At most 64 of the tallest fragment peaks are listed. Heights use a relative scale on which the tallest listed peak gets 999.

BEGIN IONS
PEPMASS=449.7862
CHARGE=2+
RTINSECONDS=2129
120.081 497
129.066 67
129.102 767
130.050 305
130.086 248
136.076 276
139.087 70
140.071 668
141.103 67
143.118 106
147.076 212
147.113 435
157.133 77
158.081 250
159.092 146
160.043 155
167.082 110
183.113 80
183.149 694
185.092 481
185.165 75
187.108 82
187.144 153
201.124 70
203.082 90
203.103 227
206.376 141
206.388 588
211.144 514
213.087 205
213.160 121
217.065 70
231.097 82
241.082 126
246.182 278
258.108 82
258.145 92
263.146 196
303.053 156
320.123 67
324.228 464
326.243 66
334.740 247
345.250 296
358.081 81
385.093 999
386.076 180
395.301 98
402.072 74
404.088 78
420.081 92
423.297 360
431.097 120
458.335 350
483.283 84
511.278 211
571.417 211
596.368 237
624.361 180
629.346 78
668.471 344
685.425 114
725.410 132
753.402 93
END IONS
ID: ETPIIVVK - 99%
Molecular formula: C42H75N9O12 | Precursor mass error: +4.8 ppm | Matched intensity: 32% | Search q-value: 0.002 | Protein match: Villin-1 (VIL1, P09327) | Species: Homo sapiens | Residues the ladder does not order: E1-T2
Peak annotations: y1-H2O = 129.102; y1-NH3 = 130.086; y1 = 147.113; a2 = 203.103; b2-H2O = 213.087; b2 = 231.097; y2 = 246.182; PII internal = 324.228; IIV internal = 326.243; y6^2 = 334.740; y3 = 345.250; PIIV internal = 423.297; y4 = 458.335; y5 = 571.417; y6 = 668.471

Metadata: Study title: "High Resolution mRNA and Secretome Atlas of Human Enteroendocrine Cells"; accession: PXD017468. Taxonomy: Homo sapiens. Protease used: trypsin. Run on Q Exactive HF, fragmented with HCD.